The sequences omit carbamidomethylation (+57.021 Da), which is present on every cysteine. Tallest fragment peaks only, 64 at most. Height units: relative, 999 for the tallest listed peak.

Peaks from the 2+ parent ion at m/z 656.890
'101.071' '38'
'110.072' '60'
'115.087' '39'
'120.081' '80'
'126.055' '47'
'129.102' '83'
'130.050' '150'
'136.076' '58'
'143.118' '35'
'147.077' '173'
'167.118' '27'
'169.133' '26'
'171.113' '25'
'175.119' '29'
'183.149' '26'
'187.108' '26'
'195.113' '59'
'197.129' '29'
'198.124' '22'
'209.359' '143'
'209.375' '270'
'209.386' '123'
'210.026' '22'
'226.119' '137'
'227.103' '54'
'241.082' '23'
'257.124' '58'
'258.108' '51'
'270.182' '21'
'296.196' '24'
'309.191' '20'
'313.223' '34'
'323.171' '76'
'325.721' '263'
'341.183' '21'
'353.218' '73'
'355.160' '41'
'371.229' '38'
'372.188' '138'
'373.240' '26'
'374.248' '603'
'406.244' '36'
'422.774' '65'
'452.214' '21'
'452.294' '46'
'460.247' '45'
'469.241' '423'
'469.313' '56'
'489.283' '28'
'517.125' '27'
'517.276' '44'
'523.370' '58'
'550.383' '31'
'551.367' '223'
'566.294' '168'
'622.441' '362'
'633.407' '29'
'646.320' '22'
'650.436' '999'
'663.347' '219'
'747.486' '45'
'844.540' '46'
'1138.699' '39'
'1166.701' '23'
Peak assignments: 147.08 [y1]; 372.19 [y3]; 469.24 [y4]; 566.29 [y5]; 663.35 [y6]; 452.29 [b4]; 551.37 [b5]; 650.44 [b6]; 325.72 [b6++]; 747.49 [b7]; 374.25 [b7++]; 844.54 [b8]; 422.77 [b8++]; 1166.70 [b11]; 130.05 [y1-NH3]; 257.12 [y2-H2O]; 258.11 [y2-NH3]; 355.16 [y3-NH3]; 452.21 [y4-NH3]; 646.32 [y6-NH3]; 633.41 [b6-NH3]; 523.37 [a5]; 622.44 [a6]; 167.12 [internal PP-CO]; 169.13 [internal PV-CO]; 195.11 [internal PP]; 197.13 [internal PV]; 198.12 [internal PQ-CO]; 226.12 [internal PQ]; 296.20 [internal PVV]; 323.17 [internal PPQ]; 517.28 [internal PPPPQ]; 101.07 [imm. Q]
Rank 1: RPVVVVPPPPQQ
Posterior probability: 0.99
Molecular formula: C61H101N17O15
Matched intensity: 74%

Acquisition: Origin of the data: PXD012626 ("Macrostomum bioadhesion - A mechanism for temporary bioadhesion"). In terms of species, the sample is from Macrostomum lignano. The sample: strain: DV1. The digest was prepared with trypsin. Note that the data were acquired on Q Exactive with HCD fragmentation.